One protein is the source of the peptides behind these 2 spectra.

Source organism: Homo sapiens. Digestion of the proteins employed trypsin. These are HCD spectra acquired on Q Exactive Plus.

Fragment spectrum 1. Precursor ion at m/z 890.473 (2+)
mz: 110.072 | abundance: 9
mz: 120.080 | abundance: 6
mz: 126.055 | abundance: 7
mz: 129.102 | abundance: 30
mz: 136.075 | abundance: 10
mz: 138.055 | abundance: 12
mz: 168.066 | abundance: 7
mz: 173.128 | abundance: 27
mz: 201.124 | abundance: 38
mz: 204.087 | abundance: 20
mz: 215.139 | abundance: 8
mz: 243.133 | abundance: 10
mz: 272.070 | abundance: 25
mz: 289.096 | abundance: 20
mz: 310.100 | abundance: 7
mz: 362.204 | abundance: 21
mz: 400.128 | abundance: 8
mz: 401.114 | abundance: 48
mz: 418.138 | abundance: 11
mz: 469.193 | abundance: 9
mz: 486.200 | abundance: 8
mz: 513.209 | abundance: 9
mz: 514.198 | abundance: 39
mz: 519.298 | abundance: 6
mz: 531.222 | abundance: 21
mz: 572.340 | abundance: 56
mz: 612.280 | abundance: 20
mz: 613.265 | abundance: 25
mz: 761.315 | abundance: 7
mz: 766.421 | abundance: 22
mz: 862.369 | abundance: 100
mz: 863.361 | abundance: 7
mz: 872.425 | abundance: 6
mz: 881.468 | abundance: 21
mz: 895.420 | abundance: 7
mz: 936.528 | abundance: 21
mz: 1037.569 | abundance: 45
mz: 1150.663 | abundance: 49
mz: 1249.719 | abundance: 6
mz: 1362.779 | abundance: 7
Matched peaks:
- 362.204: y3 +TNK
- 572.340: y5 +PI
- 766.421: y7 +GH
- 936.528: y9 +GI
- 1037.569: y10 +T
- 519.298: y10^2
- 1150.663: y11 +I
- 1249.719: y12 +V
- 289.096: b2 +QC(+57.02)
- 418.138: b3 +E
- 531.222: b4 +L
- 129.102: y1-18
- 272.070: b2-17
- 400.128: b3-18
- 401.114: b3-17
- 513.209: b4-18
- 514.198: b4-17
- 612.280: b5-18
- 613.265: b5-17
- 881.468: precursor-18^2
- 215.139: internal-IT
- 243.133: internal-EL
- 110.072: imm H
Likeliest peptide: QC(+57.02)ELVITGIGHPITNK
Reliability: confident
Runners-up: -

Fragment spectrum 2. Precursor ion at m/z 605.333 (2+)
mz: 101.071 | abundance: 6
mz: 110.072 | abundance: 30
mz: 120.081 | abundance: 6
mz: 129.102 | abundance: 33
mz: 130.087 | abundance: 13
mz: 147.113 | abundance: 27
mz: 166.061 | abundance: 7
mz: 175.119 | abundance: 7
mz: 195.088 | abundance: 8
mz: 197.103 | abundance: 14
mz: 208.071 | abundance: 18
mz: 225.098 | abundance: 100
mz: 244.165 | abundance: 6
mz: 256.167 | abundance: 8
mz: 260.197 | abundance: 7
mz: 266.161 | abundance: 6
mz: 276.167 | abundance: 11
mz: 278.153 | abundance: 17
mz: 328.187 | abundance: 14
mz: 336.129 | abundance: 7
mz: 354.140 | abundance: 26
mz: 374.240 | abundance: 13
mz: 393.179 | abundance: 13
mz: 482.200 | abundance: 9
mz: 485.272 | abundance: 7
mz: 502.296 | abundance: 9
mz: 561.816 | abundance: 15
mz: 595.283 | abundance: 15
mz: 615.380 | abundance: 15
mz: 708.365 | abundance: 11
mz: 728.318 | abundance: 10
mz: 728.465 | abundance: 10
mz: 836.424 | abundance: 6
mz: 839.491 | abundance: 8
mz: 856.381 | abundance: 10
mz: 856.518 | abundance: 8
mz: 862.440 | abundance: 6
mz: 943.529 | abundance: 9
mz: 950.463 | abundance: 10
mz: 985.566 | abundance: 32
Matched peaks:
- 147.113: y1 +K
- 260.197: y2 +I
- 374.240: y3 +N
- 502.296: y4 +Q
- 615.380: y5 +L
- 728.465: y6 +L
- 856.518: y7 +Q
- 985.566: y8 +E
- 561.816: y9^2 +H
- 225.098: b2 +SH
- 354.140: b3 +E
- 482.200: b4 +Q
- 595.283: b5 +L
- 708.365: b6 +L
- 836.424: b7 +Q
- 950.463: b8 +N
- 129.102: y1-18
- 130.087: y1-17
- 485.272: y4-17
- 839.491: y7-17
- 336.129: b3-18
- 197.103: a2
- 101.071: imm Q
- 110.072: imm H
Likeliest peptide: SHEQLLQNIK
Reliability: confident
Runners-up: -

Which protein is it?
Isoform 3 of Dystonin (DST, Q03001-3).